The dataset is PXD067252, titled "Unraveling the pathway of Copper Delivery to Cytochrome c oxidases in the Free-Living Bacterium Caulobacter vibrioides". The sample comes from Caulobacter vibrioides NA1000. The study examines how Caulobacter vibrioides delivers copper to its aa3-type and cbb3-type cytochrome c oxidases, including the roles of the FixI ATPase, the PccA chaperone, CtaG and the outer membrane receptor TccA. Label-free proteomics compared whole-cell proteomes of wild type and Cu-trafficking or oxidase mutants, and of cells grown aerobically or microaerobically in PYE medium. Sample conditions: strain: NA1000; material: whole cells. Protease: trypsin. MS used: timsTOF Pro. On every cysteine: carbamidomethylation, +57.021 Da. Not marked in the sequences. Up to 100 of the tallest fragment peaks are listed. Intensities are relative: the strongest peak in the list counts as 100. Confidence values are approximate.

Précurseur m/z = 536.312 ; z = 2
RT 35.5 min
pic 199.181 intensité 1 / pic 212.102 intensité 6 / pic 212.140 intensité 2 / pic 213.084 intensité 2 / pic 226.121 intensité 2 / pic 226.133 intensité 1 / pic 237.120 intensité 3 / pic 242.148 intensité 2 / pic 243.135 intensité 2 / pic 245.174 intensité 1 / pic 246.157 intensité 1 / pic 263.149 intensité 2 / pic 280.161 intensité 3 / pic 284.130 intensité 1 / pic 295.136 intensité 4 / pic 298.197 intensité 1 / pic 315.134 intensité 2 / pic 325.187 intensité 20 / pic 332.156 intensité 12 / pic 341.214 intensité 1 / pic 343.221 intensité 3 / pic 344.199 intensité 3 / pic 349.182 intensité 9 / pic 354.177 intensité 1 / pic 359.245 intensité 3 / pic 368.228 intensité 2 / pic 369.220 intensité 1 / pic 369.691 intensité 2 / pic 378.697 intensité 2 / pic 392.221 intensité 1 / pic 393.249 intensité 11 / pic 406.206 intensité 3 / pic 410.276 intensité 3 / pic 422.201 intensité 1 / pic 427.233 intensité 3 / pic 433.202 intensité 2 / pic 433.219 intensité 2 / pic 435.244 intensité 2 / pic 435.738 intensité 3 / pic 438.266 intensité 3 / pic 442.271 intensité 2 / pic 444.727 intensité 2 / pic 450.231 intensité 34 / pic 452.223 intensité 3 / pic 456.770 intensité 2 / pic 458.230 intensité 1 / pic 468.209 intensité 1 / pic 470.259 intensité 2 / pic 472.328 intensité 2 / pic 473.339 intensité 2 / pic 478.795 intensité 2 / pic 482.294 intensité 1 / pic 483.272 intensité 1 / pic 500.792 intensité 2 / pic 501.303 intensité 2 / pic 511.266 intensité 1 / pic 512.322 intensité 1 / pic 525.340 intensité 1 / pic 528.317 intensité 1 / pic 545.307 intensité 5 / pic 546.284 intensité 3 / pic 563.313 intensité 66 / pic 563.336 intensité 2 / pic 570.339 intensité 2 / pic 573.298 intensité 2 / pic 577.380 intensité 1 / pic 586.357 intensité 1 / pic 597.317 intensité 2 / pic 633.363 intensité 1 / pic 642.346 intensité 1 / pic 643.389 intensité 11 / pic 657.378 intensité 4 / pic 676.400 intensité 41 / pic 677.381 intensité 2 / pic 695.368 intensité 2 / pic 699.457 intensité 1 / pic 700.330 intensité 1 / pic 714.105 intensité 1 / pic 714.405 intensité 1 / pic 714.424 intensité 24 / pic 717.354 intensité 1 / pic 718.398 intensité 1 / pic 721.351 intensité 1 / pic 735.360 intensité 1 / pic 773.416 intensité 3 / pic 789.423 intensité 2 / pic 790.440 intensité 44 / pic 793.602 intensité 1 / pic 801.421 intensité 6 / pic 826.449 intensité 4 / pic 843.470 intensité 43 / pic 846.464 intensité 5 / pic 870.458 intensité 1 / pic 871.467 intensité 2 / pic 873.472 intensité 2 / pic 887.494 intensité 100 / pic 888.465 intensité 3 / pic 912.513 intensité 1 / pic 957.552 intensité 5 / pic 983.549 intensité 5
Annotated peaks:
m/z 212.102: int(PN)
m/z 325.187: int(LPN)
m/z 332.156: y3-NH3
m/z 349.182: y3
m/z 433.202: y4-NH3
m/z 435.244: y8-H2O^2
m/z 435.738: y8-NH3^2
m/z 450.231: y4
m/z 500.792: y9^2
m/z 545.307: y5-H2O
m/z 546.284: y5-NH3
m/z 563.313: y5
m/z 676.400: y6
m/z 773.416: y7-NH3
m/z 790.440: y7
m/z 887.494: y8
m/z 983.549: y9-NH3
Ranking:
  ALPNILTSSR (99%)
Monoisotopic mass: 1070.6084 Da | Intensity explained: 59% | Bonds covered: 7 of 9 | Source protein: CDP-diacylglycerol--glycerol-3-phosphate 3-phosphatidyltransferase (CCNA_03002, A0A0H3CAH8) | Position in protein: 3-12 | Species: Caulobacter vibrioides | Order not shown by the fragments: S8-R10